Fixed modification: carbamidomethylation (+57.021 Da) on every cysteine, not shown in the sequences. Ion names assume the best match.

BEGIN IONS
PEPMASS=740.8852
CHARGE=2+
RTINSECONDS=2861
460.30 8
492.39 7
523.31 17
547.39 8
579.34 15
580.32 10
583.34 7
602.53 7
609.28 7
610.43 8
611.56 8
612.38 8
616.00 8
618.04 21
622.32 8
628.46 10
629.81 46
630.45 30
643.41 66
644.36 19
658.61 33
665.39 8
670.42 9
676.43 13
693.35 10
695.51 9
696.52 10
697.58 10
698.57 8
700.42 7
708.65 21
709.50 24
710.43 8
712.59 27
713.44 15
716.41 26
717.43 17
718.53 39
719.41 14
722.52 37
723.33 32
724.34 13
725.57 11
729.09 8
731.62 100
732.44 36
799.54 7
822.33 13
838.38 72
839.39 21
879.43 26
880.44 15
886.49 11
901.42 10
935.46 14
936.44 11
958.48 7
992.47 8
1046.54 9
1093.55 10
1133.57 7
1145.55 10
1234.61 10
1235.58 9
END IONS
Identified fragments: 643.41 is y6+; 799.54 is y7+; 886.49 is y8+; 1046.54 is y9+; 1133.57 is y10+; 1234.61 is y11+; 618.04 is y11++; 838.38 is b7+; 935.46 is b8+; 1145.55 is b10+; 629.81 is b11++; 658.61 is b12++ or y12-H2O++; 731.62 is parent-H2O++; 644.36 is y6+ iso1; 839.39 is b7+ iso1; 1235.58 is y11+ iso1
Proposed peptides:
* FVTSCSRPPLLGF (very high)
Molecular formula: C68H105N17O18S
Monoisotopic mass: 1479.7544 Da
Mass error: +1.0 ppm
Share of listed intensity explained: 40%
Bond coverage: 9 of 12
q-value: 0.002

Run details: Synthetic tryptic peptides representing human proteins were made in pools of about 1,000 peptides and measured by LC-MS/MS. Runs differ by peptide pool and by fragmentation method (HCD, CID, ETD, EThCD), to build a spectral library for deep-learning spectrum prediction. The sample: run type: standard; material: synthetic tryptic peptide pool. Instrument: Orbitrap Fusion ETD, CID. The fragment scans are low resolution (about ±0.5 m/z). Sample: chemically synthesised peptides.